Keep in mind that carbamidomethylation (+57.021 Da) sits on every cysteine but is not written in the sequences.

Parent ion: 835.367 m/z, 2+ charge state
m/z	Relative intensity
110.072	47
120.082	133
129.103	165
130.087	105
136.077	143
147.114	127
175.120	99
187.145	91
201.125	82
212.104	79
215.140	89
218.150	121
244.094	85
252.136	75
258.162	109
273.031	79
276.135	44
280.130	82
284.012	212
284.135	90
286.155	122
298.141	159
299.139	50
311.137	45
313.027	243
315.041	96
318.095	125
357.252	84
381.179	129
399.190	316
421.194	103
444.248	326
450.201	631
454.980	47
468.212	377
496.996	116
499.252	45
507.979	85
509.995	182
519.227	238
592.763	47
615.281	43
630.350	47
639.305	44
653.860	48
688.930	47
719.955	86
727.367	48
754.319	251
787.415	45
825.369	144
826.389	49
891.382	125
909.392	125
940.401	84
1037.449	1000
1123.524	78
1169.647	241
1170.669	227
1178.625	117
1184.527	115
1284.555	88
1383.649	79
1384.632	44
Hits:
#1 [Gln->pyro-Glu]-QSVTSFPDADAFHHQ (probable)
Chemical formula: C74H100N20O25
Calculated monoisotopic mass: 1668.7168 Da
Explained intensity: 36%
Source protein: Emerin (EMD, P50402)
Order not fixed by the main ion series: Q1-V3, A9-D10, A11-F12, H14-Q15
Fragment assignments: 110.072 immonium H, 120.082 immonium F, 280.130 b3-H2O, 284.135 y2, 298.141 b3, 381.179 b4-H2O, 399.190 b4, 421.194 y3, 468.212 b5-H2O, 519.227 y9²⁺, 592.763 y10²⁺, 615.281 b6-H2O, 639.305 y5, 825.369 y7, 940.401 y8, 1037.449 y9, 1184.527 y10

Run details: Sample organism: Homo sapiens. For these spectra the fragmentation method was HCD.